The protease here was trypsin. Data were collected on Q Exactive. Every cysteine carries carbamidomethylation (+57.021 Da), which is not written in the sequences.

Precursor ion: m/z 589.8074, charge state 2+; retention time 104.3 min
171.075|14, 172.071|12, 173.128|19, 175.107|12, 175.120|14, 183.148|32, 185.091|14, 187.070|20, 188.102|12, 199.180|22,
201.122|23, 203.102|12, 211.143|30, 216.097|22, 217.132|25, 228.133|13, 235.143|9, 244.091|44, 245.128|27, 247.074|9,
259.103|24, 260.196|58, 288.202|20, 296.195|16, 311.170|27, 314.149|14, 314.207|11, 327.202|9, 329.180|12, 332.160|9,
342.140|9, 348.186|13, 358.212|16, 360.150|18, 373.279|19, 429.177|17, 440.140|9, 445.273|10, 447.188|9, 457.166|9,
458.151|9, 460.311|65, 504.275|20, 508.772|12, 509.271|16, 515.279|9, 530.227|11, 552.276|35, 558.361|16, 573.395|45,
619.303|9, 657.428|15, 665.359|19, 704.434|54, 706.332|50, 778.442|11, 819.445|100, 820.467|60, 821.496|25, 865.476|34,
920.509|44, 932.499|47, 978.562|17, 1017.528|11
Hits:
1. SGNTDMLSILK, probability 0.99
Mods: none
Monoisotopic mass: 1177.6013 Da
Precursor error: -0.9 ppm
Share of listed intensity explained: 30%
Backbone bonds with an ion: 7 of 10
Neutral mass: 1177.600 Da
Residues whose order the peaks leave open: S1-N3, L10-K11
Fragment assignments: 460.311 [y4], 260.196 [y2], 704.434 [y6], 573.395 [y5], 920.509 [y8], 259.103 [b3], 373.279 [y3], 360.150 [b4], 296.195 [int. LSI-H2O], 509.271 [y9-NH3++], 508.772 [y9-H2O++], 314.207 [int. LSI], 1017.528 [y9-NH3], 458.151 [b5-NH3], 342.140 [b4-H2O], 332.160 [int. MLS], 447.188 [int. DMLS], 457.166 [b5-H2O]